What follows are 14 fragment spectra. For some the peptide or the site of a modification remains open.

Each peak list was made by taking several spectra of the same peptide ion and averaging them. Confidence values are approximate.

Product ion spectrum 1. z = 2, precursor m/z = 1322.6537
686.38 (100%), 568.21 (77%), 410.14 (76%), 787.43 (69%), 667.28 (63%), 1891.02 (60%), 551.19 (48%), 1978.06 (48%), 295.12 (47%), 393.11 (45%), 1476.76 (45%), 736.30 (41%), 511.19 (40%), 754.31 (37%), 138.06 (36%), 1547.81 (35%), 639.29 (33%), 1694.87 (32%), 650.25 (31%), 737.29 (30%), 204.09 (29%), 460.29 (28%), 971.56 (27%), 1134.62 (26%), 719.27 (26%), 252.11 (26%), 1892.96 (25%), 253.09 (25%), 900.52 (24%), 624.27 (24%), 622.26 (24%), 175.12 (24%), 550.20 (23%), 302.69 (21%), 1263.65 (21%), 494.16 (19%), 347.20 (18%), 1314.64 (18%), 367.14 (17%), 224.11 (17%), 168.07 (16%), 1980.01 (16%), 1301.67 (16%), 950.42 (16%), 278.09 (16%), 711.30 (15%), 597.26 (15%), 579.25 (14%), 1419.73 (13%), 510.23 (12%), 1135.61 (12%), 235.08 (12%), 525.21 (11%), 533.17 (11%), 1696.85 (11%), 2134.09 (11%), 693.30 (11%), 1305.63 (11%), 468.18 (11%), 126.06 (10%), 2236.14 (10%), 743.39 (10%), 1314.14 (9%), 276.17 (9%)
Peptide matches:
#1 [Carbamyl]-NHDTGVSPVFAGGVEYAITPEIATR, 99%
PTMs: carbamylation on the N-terminus
Intensity explained: 73%
Bond coverage: 20 of 24
Fragment ions: 175.12: y1, 253.09: internal-HD, 276.17: y2, 278.09: b2-NH3, 295.12: b2, 347.20: y3, 393.11: b3-NH3, 410.14: b3, 460.29: y4, 494.16: b4-NH3, 511.19: b4, 550.20: b5-H2O, 551.19: b5-NH3, 568.21: b5, 639.29: a6, 650.25: b6-NH3, 667.28: b6, 686.38: y6, 736.30: b7-H2O, 737.29: b7-NH3, 754.31: b7, 787.43: y7, 900.52: y8, 950.42: b9, 971.56: y9, 1134.62: y10, 1263.65: y11, 1314.14: prec-NH3^2+, 1314.64: prec-NH3^2+ isotope, 1419.73: y13, 1476.76: y14, 1547.81: y15, 1694.87: y16, 1891.02: y18, 1978.06: y19, 2134.09: y21

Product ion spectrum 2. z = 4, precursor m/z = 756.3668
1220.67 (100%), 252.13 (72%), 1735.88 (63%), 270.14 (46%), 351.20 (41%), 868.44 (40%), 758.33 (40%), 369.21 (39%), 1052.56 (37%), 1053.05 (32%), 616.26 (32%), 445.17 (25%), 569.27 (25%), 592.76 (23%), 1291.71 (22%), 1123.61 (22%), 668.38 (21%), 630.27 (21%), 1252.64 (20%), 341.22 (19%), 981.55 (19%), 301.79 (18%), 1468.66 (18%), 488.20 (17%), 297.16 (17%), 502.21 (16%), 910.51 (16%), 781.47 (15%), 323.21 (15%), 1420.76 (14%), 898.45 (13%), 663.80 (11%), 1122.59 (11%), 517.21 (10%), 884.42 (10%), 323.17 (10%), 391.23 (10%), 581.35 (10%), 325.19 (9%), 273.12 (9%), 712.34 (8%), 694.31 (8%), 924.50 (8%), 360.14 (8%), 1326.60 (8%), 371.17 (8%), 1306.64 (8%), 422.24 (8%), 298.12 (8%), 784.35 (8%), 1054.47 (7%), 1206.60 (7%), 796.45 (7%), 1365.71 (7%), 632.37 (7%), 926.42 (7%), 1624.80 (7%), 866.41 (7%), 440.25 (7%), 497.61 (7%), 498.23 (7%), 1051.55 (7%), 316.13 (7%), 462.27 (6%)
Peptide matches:
#1 QPAQS[Phospho]NAAAPATVPSMEAPAAAEISGHIVR, 85%
#2 other, 15%
PTMs: phosphorylation on S5
Intensity explained: 46%
Bond coverage: 10 of 29
Fragment ions: 252.13: internal-PAT-H2O, 270.14: internal-PAT, 297.16: b3, 298.12: internal-PSM-H2O, 316.13: internal-PSM, 369.21: internal-PATV, 391.23: y7^2+, 445.17: internal-PSME, 581.35: y5, 668.38: y6, 781.47: y7, 868.44: y17^2+, 910.51: y8, 981.55: y9, 1220.67: y12, 1291.71: y13, 1420.76: y14, 1735.88: y17

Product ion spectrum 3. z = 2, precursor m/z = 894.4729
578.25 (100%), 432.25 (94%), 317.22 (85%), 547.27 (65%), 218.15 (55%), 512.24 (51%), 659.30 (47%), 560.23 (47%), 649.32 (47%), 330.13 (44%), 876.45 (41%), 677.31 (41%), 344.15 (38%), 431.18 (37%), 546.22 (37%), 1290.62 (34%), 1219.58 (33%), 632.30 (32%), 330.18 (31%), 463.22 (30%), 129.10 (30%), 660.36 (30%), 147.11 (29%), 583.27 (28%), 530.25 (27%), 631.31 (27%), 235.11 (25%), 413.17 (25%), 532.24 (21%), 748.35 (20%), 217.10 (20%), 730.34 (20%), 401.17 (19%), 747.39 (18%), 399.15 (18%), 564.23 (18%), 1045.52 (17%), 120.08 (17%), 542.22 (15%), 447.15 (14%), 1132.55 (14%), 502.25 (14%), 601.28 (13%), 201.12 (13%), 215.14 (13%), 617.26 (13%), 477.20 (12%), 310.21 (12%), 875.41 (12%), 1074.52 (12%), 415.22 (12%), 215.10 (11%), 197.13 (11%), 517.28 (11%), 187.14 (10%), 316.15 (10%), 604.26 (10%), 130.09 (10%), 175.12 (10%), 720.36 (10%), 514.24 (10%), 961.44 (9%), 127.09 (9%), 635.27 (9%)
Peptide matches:
#1 IT[Acetyl]IKASSGLNEDEIQK, 90%
PTMs: acetylation on T2
Intensity explained: 11%
Bond coverage: 6 of 15
Fragment ions: 129.10: y1-H2O, 130.09: y1-NH3, 147.11: y1, 601.28: y11-H2O^2+, 875.41: y7, 1045.52: y9, 1132.55: y10, 1219.58: y11, 1290.62: y12

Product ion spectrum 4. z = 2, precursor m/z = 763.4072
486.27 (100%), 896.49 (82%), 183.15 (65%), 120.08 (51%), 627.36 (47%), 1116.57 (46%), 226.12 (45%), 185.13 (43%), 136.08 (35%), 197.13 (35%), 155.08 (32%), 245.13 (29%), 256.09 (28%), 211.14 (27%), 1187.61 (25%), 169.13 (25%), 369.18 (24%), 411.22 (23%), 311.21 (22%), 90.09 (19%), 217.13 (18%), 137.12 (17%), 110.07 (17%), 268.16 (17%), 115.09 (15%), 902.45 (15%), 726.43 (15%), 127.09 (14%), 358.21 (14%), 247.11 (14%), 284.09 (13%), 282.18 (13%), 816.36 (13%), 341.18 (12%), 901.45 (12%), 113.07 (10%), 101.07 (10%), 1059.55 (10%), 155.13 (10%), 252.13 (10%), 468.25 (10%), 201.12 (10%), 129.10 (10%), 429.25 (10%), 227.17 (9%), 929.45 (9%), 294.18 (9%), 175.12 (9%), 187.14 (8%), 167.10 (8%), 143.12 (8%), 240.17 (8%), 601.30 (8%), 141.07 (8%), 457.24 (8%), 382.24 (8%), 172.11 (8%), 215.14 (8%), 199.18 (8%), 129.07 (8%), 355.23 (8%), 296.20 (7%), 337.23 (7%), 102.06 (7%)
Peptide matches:
#1 AGPLAGYPVVDMGIR[Label:13C(6)15N(4)], 99%
PTMs: a heavy SILAC label on R15
Intensity explained: 38%
Bond coverage: 10 of 14
Fragment ions: 101.07: a2, 129.07: b2, 136.08: imm Y, 185.13: y1, 226.12: b3, 268.16: internal-GPL, 282.18: internal-PLA, 296.20: internal-PVV, 337.23: y3-H2O, 355.23: y3, 411.22: internal-PVVD, 486.27: y4, 601.30: y5, 896.49: y8, 1059.55: y9, 1116.57: y10, 1187.61: y11

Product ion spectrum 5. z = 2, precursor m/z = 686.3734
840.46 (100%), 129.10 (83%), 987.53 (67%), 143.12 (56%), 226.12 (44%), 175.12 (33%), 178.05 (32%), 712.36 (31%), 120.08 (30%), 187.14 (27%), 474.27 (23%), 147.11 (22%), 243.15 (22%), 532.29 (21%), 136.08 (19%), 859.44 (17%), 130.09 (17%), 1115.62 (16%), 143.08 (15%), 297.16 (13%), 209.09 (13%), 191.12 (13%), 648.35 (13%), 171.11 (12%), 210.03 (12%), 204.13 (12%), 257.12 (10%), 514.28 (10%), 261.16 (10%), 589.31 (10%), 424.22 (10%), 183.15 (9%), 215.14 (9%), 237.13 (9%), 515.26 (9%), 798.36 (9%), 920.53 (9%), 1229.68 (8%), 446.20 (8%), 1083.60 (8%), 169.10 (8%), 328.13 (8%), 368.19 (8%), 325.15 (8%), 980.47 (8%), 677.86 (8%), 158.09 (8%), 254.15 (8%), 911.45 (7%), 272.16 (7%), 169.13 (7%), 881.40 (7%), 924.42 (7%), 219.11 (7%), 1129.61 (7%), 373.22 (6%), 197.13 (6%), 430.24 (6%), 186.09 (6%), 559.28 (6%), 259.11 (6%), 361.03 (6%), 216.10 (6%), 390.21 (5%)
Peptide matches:
#1 AANKFPAIIYGGK plus a sodium ion in place of a proton (+21.982 Da), site not determined, 99%
Fragment ions: 120.08: imm F, 136.08: imm Y, 143.08: b2, 169.10: y1, 209.09: y2-NH3, 226.12: y2, 257.12: b3, 368.19: b4-NH3, 373.22: internal-KFP, 390.21: internal-NKF, 446.20: y4, 514.28: b5-H2O, 515.26: b5-NH3, 532.29: b5, 559.28: y5, 677.86: prec-NH3^2+, 840.46: y8, 987.53: y9, 1115.62: y10, 1129.61: b11-NH3, 1229.68: y11

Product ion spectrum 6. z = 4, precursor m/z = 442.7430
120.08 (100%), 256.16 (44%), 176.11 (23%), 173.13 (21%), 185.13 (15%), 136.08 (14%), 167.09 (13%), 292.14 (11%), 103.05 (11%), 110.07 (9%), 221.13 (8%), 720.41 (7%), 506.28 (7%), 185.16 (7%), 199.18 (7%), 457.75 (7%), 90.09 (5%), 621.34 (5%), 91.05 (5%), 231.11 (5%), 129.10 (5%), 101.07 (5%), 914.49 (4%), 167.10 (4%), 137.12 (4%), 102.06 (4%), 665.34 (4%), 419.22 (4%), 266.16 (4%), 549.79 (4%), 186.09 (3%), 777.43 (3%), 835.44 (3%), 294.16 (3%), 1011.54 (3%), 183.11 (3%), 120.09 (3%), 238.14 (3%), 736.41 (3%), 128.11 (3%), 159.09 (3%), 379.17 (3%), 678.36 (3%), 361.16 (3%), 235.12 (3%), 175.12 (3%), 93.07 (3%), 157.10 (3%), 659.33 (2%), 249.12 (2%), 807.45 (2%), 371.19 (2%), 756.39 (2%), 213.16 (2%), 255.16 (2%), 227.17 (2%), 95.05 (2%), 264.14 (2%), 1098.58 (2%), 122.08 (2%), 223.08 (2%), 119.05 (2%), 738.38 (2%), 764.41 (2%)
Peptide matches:
#1 FTVLISPH[Carbamidomethyl]VNK[Carbamidomethyl]DAR[Carbamidomethyl], 40%
#2 FTVLISPHVNK[Carbamidomethyl]D[Carbamidomethyl]AR[Carbamidomethyl], 10%
#3 FTVLISPH[Carbamidomethyl]VNKD[Carbamidomethyl]AR[Carbamidomethyl], 5%
#4 other, 45%
Fragment ions for the leading candidate: 110.07: imm H, 120.08: imm F, 221.13: a2, 231.11: b2-H2O, 249.12: b2, 361.16: internal-SPH[Carbamidomethyl]-H2O, 379.17: internal-SPH[Carbamidomethyl]

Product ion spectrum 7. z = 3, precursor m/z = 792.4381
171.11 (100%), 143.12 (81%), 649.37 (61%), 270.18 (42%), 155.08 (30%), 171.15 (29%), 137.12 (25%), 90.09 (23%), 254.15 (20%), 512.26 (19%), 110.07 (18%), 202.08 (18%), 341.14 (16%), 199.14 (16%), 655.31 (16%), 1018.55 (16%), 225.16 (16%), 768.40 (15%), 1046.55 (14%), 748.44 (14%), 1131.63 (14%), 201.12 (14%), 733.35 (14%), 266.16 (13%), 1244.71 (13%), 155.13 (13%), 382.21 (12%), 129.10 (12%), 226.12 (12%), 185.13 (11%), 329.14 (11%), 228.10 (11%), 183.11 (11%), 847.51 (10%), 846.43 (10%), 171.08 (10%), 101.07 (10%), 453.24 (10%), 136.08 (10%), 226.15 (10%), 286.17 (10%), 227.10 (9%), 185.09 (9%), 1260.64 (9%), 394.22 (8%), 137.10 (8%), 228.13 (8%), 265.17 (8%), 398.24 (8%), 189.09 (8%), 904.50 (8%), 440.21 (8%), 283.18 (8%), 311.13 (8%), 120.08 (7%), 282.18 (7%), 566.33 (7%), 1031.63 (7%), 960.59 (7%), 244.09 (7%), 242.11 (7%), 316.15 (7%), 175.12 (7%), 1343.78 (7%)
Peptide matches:
#1 AVVVTSGTTSEVLLNK[Label:13C(6)15N(2)]LNEEQK[Label:13C(6)15N(2)], 99%
PTMs: a heavy SILAC label on K16 and a heavy SILAC label on K22
Intensity explained: 37%
Bond coverage: 9 of 21
Fragment ions: 101.07: imm Q, 137.12: y1-H2O, 143.12: a2, 155.13: y1, 171.11: b2, 265.17: y2-H2O, 266.16: y2-NH3, 270.18: b3, 283.18: y2, 316.15: internal-SEV, 394.22: y3-H2O, 655.31: y5, 768.40: y6, 904.50: y7, 1018.55: y8, 1343.78: y11

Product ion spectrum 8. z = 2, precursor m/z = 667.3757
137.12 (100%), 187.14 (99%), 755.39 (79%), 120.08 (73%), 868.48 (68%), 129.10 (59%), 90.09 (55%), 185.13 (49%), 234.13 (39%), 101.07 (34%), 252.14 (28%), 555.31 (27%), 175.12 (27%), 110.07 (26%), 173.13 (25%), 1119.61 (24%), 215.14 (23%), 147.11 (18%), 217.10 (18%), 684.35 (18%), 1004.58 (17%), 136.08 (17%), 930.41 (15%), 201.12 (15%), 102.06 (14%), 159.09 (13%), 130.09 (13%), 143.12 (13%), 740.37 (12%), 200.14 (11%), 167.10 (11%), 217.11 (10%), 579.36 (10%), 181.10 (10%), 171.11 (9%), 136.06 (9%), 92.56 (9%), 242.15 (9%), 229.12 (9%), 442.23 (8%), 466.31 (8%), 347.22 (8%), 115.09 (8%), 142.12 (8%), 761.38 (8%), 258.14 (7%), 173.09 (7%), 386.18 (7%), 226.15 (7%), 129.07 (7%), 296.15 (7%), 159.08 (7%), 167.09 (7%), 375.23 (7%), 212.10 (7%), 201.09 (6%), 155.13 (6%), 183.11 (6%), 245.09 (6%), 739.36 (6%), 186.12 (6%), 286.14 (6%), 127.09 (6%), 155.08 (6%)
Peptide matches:
#1 TIDK[Label:13C(6)15N(2)]LAELQER[Label:13C(6)15N(4)], 99%
PTMs: a heavy SILAC label on K4 and a heavy SILAC label on R11
Intensity explained: 37%
Bond coverage: 8 of 10
Fragment ions: 101.07: imm Q, 102.06: imm E, 185.13: y1, 187.14: a2, 215.14: b2, 442.23: y3, 555.31: y4, 579.36: b5, 684.35: y5, 755.39: y6, 868.48: y7, 1004.58: y8, 1119.61: y9

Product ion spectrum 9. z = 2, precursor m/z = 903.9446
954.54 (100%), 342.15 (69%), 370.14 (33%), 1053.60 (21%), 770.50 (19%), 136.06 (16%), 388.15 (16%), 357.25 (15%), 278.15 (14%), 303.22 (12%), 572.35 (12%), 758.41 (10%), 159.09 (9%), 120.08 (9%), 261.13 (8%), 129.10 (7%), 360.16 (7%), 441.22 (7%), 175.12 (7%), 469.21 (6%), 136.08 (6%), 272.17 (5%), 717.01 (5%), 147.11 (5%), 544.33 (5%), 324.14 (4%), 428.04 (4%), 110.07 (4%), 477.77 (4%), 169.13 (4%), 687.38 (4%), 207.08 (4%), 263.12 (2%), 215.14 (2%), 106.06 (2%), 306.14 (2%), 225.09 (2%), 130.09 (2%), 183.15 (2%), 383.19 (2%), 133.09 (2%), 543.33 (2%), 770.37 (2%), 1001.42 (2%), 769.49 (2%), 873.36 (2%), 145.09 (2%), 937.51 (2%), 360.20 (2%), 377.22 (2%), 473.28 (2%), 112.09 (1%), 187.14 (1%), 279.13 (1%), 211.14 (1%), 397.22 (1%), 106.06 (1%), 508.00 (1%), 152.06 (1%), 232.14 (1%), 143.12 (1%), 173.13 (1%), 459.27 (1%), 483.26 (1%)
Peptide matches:
#1 ENIMS[Phospho]VVPVADVLQGR, 99%
PTMs: phosphorylation on S5
Intensity explained: 33%
Bond coverage: 9 of 15
Fragment ions: 112.09: imm R-NH3, 175.12: y1, 232.14: y2, 360.20: y3, 383.19: internal-PVAD, 473.28: y4, 477.77: y9^2+, 572.35: y5, 687.38: y6, 758.41: y7, 937.51: y9-NH3, 954.54: y9, 1053.60: y10

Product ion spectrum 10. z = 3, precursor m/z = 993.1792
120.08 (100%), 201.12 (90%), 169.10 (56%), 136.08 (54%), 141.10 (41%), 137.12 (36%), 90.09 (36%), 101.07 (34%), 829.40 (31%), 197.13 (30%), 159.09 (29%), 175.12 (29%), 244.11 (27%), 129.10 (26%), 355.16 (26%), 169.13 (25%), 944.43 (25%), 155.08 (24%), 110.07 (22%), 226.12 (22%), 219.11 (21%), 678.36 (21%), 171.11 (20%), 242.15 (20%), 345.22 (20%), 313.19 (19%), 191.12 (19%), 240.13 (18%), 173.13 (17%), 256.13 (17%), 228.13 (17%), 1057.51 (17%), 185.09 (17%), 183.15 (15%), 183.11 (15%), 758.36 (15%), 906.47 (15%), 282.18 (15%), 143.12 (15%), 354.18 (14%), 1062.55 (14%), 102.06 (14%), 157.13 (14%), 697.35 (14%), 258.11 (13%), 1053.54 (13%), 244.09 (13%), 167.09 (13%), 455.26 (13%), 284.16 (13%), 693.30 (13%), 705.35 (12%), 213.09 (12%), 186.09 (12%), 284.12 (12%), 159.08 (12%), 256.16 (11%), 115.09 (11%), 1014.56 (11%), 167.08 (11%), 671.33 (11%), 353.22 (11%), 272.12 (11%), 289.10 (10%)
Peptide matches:
#1 AFLNDK[Label:13C(6)15N(2)]LDLAQAEAIADLIDASSEQAAR[Label:13C(6)15N(4)], 90%
PTMs: a heavy SILAC label on K6 and a heavy SILAC label on R28
Intensity explained: 23%
Bond coverage: 8 of 27
Fragment ions: 101.07: imm Q, 102.06: imm E, 120.08: imm F, 191.12: a2, 219.11: b2, 228.13: y4^2+, 256.16: y2, 455.26: y4, 671.33: y6, 758.36: y7, 829.40: y8, 944.43: y9, 1057.51: y10

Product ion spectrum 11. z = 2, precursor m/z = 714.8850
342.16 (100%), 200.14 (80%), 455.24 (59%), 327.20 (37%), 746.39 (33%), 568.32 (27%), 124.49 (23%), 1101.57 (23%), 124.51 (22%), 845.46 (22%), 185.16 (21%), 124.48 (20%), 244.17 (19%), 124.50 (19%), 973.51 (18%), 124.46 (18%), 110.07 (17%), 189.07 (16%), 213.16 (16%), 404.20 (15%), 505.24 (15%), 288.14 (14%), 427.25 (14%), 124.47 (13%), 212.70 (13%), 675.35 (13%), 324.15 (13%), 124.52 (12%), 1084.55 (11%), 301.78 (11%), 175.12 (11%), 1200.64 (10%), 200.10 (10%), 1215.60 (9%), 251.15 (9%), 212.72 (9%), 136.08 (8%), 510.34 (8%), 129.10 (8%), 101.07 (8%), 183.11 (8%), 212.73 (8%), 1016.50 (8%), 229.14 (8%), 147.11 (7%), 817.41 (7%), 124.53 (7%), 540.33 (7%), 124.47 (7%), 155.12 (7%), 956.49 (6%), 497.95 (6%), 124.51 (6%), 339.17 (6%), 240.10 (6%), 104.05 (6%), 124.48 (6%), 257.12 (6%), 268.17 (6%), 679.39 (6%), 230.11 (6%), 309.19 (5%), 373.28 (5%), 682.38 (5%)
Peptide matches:
#1 NLVQQVAK[Carbamyl]TC[Carbamidomethyl]PK, 99%
PTMs: carbamylation on K8 and carbamidomethylation on C10
Intensity explained: 21%
Bond coverage: 6 of 11
Fragment ions: 101.07: imm Q, 129.10: y1-H2O, 147.11: y1, 200.14: a2, 244.17: y2, 309.19: b3-H2O, 327.20: b3, 404.20: y3, 505.24: y4, 682.38: b6, 956.49: y8-H2O

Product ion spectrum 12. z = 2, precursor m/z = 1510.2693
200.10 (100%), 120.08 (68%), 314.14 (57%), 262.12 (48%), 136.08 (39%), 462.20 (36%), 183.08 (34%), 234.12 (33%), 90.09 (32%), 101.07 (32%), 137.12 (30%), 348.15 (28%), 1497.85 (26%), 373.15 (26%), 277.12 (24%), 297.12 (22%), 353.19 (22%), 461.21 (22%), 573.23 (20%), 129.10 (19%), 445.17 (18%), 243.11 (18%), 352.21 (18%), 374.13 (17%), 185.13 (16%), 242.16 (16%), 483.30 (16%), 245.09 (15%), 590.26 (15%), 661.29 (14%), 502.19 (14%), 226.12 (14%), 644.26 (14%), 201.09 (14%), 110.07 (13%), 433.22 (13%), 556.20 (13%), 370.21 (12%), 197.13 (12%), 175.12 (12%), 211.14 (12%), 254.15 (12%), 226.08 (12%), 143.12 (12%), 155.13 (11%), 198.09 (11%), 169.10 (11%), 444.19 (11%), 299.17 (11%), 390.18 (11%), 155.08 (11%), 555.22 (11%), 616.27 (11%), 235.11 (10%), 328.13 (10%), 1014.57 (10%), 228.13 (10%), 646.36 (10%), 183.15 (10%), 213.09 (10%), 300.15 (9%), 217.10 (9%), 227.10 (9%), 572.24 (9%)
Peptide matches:
#1 AQNFEAVAQYQFD[Methyl]FGLR[Methyl]PS[Methyl]VAYLQSK, 35%
#2 AQNFEAVAQYQFD[Methyl]FGLRPS[Methyl]VAYLQSK[Methyl], 15%
#3 AQNFEAVAQYQFDFGLR[Methyl]PS[Methyl]VAYLQSK[Methyl], 5%
#4 other, 45%
Fragment ions for the leading candidate: 101.07: imm Q, 120.08: imm F, 129.10: y1-H2O, 136.08: imm Y, 183.08: b2-NH3, 200.10: b2, 297.12: b3-NH3, 299.17: internal-VAQ, 300.15: internal-EAV, 314.14: b3, 348.15: internal-FEA, 390.18: internal-QNF, 433.22: a4, 444.19: b4-NH3, 461.21: b4, 462.20: internal-NFEA, 572.24: b5-H2O, 573.23: b5-NH3, 590.26: b5, 644.26: b6-NH3, 661.29: b6

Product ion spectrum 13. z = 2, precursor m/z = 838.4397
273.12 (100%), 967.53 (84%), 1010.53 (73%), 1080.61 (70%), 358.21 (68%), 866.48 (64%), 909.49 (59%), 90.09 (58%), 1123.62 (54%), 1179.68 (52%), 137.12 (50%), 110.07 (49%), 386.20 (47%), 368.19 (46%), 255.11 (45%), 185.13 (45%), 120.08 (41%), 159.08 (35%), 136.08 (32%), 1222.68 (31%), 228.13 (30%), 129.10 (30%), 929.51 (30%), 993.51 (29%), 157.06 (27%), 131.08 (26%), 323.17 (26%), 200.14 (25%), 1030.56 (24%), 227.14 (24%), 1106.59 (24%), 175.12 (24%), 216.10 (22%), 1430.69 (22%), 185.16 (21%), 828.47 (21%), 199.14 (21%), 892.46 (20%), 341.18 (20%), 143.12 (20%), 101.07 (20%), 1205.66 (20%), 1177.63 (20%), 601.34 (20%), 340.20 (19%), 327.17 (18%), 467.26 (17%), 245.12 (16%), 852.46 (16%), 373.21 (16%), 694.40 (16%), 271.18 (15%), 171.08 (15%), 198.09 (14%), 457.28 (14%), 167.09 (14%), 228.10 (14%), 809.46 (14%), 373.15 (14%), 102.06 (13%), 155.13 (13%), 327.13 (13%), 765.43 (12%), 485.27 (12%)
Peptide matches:
#1 SAGGIVLTGS[Carbamyl]AAAK[Carbamyl]STR[Carbamyl], 90%
PTMs: carbamylation on S10, carbamylation on K14 and carbamylation on R17
Intensity explained: 29%
Bond coverage: 5 of 16
Fragment ions: 131.08: a2, 159.08: b2, 198.09: b3-H2O, 216.10: b3, 228.13: internal-GGI, 245.12: a4, 255.11: b4-H2O, 273.12: b4, 358.21: a5, 368.19: b5-H2O, 386.20: b5, 457.28: a6, 467.26: b6-H2O, 485.27: b6, 1010.53: b12-H2O

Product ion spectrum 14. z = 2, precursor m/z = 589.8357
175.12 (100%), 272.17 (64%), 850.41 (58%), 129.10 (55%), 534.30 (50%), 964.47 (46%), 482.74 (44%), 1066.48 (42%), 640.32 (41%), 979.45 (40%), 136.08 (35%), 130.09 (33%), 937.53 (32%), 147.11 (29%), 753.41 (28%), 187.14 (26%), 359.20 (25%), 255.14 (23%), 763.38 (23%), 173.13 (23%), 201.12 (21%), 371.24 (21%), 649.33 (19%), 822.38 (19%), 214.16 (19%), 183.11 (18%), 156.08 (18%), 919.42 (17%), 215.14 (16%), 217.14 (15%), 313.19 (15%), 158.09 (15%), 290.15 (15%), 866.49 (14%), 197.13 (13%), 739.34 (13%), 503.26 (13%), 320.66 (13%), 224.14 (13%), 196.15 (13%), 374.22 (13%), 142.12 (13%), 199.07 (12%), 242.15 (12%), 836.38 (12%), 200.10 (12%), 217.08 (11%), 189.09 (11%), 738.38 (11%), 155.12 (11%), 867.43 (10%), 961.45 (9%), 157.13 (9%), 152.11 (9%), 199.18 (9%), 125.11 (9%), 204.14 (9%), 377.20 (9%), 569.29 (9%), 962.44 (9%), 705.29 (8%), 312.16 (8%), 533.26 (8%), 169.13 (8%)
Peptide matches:
#1 QLAIIHEAQR, 99%
PTMs: none
Intensity explained: 25%
Bond coverage: 7 of 9
Fragment ions: 158.09: y1-NH3, 175.12: y1, 214.16: a2, 224.14: b2-H2O, 242.15: b2, 313.19: b3, 320.66: y5^2+, 374.22: y3, 377.20: y6^2+, 503.26: y4, 640.32: y5, 753.41: y6, 866.49: y7, 937.53: y8

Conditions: Sample origin: Escherichia coli. The spectra were recorded with HCD fragmentation.